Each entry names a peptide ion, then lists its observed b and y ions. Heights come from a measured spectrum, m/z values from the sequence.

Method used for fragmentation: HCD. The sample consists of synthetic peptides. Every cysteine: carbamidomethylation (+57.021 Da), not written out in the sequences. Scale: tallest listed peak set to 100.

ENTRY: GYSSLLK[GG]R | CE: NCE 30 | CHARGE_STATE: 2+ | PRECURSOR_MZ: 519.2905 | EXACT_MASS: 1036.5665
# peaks
175.119 = 12 = y1
221.092 = 40 = b2
308.124 = 9 = b3
322.216 = 3 = y4++
365.732 = 3 = y5++
395.156 = 2 = b4
409.248 = 24 = y6++
417.257 = 18 = y2
490.780 = 23 = y7++
508.240 = 1 = b5
530.341 = 43 = y3
643.425 = 26 = y4
730.457 = 43 = y5
817.489 = 100 = y6
863.462 = 1 = b7
//

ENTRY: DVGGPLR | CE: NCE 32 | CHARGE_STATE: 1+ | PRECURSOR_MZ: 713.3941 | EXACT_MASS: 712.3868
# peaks
175.119 = 28 = y1
385.256 = 7 = y3
499.299 = 6 = y5
598.367 = 100 = y6
//

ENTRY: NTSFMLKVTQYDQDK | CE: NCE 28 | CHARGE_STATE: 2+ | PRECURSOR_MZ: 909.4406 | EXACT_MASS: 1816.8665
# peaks
216.098 = 50 = b2
897.395 = 100 = y7
996.463 = 50 = y8
1124.558 = 50 = y9
//

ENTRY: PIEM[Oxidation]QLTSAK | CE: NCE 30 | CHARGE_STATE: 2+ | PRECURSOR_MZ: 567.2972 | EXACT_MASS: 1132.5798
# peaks
147.113 = 40 = y1
211.144 = 40 = b2
218.150 = 14 = y2
305.182 = 22 = y3
340.187 = 16 = b3
406.230 = 25 = y4
487.222 = 8 = b4
518.771 = 10 = y9++
519.314 = 8 = y5
615.281 = 9 = b5
647.372 = 14 = y6
728.365 = 9 = b6
794.408 = 27 = y7
923.450 = 100 = y8
1036.534 = 25 = y9
//

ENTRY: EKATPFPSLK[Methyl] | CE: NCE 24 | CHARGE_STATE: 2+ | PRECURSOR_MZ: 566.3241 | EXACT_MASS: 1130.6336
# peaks
161.128 = 3 = y1
258.145 = 9 = b2
329.182 = 23 = b3
402.237 = 2 = y7++
430.230 = 19 = b4
458.297 = 10 = y4
501.803 = 18 = y9++
605.366 = 3 = y5
702.419 = 100 = y6
803.466 = 33 = y7
874.503 = 72 = y8
971.520 = 2 = b9
//

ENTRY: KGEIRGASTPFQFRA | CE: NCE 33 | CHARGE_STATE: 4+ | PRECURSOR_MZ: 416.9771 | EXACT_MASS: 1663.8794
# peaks
186.124 = 2 = b2
246.156 = 6 = y2
261.145 = 1 = y4++
315.166 = 1 = b3
321.190 = 1 = b6++
356.709 = 5 = b7++
382.208 = 1 = b11+++
383.206 = 6 = y6++
393.224 = 52 = y3
400.225 = 18 = b8++
433.730 = 6 = y7++
450.749 = 100 = b9++
499.275 = 6 = b10++
521.283 = 90 = y4
572.809 = 2 = b11++
668.352 = 22 = y5
710.373 = 2 = b13++
712.410 = 2 = b7
765.404 = 4 = y6
799.442 = 3 = b8
900.490 = 2 = b9
//

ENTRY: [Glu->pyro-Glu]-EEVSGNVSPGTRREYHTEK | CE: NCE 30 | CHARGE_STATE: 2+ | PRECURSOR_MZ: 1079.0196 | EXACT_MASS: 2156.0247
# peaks
147.113 = 2 = y1
377.203 = 8 = y3
427.182 = 3 = b4
514.262 = 7 = y4
598.247 = 4 = b6
677.325 = 19 = y5
687.350 = 22 = y11++
697.315 = 14 = b7
730.866 = 14 = y12++
740.861 = 10 = b14++
780.400 = 7 = y13++
784.347 = 3 = b8
806.368 = 8 = y6
822.392 = 4 = b15++
837.421 = 3 = y14++
865.932 = 10 = y15++
890.922 = 16 = b16++
909.448 = 5 = y16++
941.446 = 10 = b17++
958.982 = 38 = y17++
962.469 = 8 = y7
1005.967 = 100 = b18++
1351.671 = 12 = b13
//

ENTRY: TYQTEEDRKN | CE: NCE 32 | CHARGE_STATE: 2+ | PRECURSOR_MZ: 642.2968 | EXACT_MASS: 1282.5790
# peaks
265.118 = 35 = b2
393.177 = 11 = b3
417.257 = 23 = y3
510.241 = 31 = y8++
532.284 = 13 = y4
591.773 = 18 = y9++
661.326 = 18 = y5
790.369 = 41 = y6
891.417 = 100 = y7
1019.475 = 60 = y8
//

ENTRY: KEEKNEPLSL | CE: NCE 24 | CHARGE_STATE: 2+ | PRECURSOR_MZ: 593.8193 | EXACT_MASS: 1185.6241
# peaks
219.134 = 33 = y2
429.271 = 33 = y4
484.756 = 100 = b8++
528.272 = 67 = b9++
758.368 = 33 = b6
929.494 = 22 = y8
968.505 = 33 = b8
1058.536 = 44 = y9
//

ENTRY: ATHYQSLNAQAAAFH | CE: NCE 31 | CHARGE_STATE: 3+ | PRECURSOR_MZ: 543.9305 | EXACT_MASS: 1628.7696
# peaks
156.077 = 100 = y1
258.632 = 2 = y5++
303.145 = 34 = y2
310.151 = 13 = b3
322.661 = 2 = y6++
344.656 = 5 = b6++
358.180 = 4 = y7++
374.182 = 25 = y3
401.198 = 4 = b7++
445.219 = 42 = y4
458.220 = 14 = b8++
473.214 = 11 = b4
493.738 = 30 = b9++
516.257 = 73 = y5
557.767 = 2 = b10++
593.286 = 2 = b11++
601.273 = 19 = b5
644.315 = 17 = y6
688.305 = 37 = b6
715.352 = 17 = y7
801.389 = 15 = b7
829.395 = 12 = y8
915.432 = 20 = b8
986.469 = 14 = b9
//

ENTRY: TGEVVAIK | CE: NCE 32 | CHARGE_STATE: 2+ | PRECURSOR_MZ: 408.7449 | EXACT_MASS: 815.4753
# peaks
147.113 = 100 = y1
159.076 = 86 = b2
260.197 = 46 = y2
288.119 = 36 = b3
331.234 = 72 = y3
358.221 = 10 = y7++
387.187 = 7 = b4
430.302 = 52 = y4
486.256 = 5 = b5
529.371 = 53 = y5
557.293 = 7 = b6
658.413 = 40 = y6
715.435 = 70 = y7
//